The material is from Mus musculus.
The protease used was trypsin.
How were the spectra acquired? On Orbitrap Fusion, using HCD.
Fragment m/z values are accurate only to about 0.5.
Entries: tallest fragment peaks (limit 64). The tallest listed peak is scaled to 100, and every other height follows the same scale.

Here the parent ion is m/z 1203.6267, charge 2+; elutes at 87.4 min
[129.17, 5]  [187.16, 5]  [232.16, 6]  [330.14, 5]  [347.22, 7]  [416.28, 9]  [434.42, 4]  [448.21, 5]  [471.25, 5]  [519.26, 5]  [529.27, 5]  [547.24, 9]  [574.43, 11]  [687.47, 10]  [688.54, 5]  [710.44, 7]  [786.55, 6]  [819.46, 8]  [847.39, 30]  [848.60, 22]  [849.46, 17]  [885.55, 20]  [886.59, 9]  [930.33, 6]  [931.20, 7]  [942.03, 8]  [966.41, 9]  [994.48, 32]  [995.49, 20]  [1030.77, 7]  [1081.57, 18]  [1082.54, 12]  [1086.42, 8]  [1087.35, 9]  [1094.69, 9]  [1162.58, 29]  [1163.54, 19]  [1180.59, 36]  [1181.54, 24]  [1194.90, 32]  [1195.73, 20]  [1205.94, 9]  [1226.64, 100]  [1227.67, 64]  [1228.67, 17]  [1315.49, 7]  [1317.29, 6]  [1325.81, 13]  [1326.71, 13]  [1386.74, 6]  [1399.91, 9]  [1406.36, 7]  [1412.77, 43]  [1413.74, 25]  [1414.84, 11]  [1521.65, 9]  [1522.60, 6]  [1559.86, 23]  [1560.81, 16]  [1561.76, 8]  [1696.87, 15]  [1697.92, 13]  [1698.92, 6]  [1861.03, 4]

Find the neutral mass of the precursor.
2405.239 Da; that is (m/z − 1.00728) times 2.

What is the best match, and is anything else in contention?
- FAQSLYHFSVPEDVVLGTAIGR 0.99

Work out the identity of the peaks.
ion	m/z
y2	232.16
y4	416.28
y6	574.43
y7	687.47
y8	786.55
y9	885.55
y12	1226.64
y13	1325.81
y14	1412.77
y15	1559.86
y16	1696.87
y19^2	1030.77
y20^2	1094.69
b3	347.22
b5	547.24
b6	710.44
b7	847.39
b8	994.48
b9	1081.57
b10	1180.59
b13	1521.65
b3-NH3	330.14
b5-H2O	529.27
b10-H2O	1162.58
a5	519.26
a7	819.46
a8	966.41
p-H2O^2	1194.90
y7 M+1	688.54
y9 M+1	886.59
b8 M+1	995.49
b9 M+1	1082.54
b10 M+1	1181.54
y12 M+1	1227.67
y13 M+1	1326.71
y14 M+1	1413.74
b13 M+1	1522.60
y15 M+1	1560.81
y16 M+1	1697.92

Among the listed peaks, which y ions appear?
y2, y4, y6, y7, y8, y9, y12, y13, y14, y15, y16, y19 and y20.

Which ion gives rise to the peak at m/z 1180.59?
It is b10 at m/z 1180.59: the first 10 residues (FAQSLYHFSV), charge 1+.